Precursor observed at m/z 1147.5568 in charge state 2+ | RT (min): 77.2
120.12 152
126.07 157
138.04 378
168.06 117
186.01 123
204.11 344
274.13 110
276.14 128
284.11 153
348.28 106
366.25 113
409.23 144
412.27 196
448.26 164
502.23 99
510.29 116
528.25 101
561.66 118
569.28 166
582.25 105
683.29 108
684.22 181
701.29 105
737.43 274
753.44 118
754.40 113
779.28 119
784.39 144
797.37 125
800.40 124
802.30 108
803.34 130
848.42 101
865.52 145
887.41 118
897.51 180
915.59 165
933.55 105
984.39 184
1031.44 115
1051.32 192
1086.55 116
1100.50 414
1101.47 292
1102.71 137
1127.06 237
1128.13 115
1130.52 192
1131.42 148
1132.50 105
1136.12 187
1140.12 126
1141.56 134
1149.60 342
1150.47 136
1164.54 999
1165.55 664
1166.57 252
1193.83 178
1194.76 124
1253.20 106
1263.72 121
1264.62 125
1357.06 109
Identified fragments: 1164.54 [y10] | 1165.55 [y10 M+1] | 737.43 [y7] | 1130.52 [b10] | 684.22 [b6] | 448.26 [y4] | 120.12 [F immonium] | 1131.42 [b10 M+1] | 865.52 [y8] | 409.23 [b4] | 797.37 [b7] | 1263.72 [y11] | 779.28 [b7-H2O] | 1031.44 [b9] | 848.42 [y8-NH3] | 528.25 [a5]
Suggested sequence: AFCSFQIYAVP(ox)WQGTMTLSK
Assignment confidence: likely
Measured neutral mass: 2293.099 Da

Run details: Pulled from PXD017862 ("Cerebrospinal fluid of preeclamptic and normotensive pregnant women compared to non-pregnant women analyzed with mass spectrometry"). The sample analysed here came from Homo sapiens. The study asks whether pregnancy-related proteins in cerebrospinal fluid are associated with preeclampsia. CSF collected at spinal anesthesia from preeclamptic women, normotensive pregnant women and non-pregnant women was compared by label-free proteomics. Sample conditions: material: cerebrospinal fluid; clinical group: non-pregnant. Digestion of the proteins employed trypsin. Note that the data were acquired on Orbitrap Fusion Lumos with HCD fragmentation. MS2 resolution: low (0.5 m/z tolerance).